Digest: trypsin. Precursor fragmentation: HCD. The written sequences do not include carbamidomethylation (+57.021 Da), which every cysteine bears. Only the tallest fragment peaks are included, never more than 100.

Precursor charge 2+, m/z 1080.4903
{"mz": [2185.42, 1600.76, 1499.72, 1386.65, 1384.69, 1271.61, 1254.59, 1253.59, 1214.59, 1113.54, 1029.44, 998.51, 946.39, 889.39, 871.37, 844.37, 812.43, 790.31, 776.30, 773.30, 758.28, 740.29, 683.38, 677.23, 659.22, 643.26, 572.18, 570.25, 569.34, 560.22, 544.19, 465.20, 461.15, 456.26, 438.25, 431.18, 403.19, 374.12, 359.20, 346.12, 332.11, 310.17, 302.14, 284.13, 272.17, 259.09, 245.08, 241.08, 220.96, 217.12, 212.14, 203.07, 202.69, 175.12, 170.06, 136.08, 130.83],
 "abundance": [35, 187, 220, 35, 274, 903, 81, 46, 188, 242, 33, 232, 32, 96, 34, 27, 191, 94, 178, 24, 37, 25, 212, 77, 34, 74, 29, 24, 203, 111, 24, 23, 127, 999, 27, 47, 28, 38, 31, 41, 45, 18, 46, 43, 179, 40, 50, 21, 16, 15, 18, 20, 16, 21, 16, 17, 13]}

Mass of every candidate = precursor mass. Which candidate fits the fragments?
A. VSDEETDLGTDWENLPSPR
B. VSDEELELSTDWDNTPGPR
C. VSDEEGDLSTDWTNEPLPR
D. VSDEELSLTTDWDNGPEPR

A: VSDEETDLGTDWENLPSPR. b and y ions matched: 20 for A, 6 for B, 6 for C and 6 for D.

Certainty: 99%
Fragment matches: 175.12 = y1 | 203.07 = internal SD | 241.08 = internal EE-H2O | 245.08 = internal DE | 259.09 = internal EE | 272.17 = y2 | 284.13 = b3-H2O | 302.14 = b3 | 332.11 = internal SDE | 346.12 = internal ETD | 359.20 = y3 | 374.12 = internal DEE | 431.18 = b4 | 438.25 = y4-H2O | 456.26 = y4 | 461.15 = internal SDEE | 560.22 = b5 | 569.34 = y5 | 643.26 = b6-H2O | 683.38 = y6 | 758.28 = b7-H2O | 776.30 = b7 | 812.43 = y7 | 871.37 = b8-H2O | 889.39 = b8 | 946.39 = b9 | 998.51 = y8 | 1029.44 = b10-H2O | 1113.54 = y9 | 1214.59 = y10 | 1253.59 = y11-H2O | 1254.59 = y11-NH3 | 1271.61 = y11 | 1384.69 = y12 | 1499.72 = y13 | 1600.76 = y14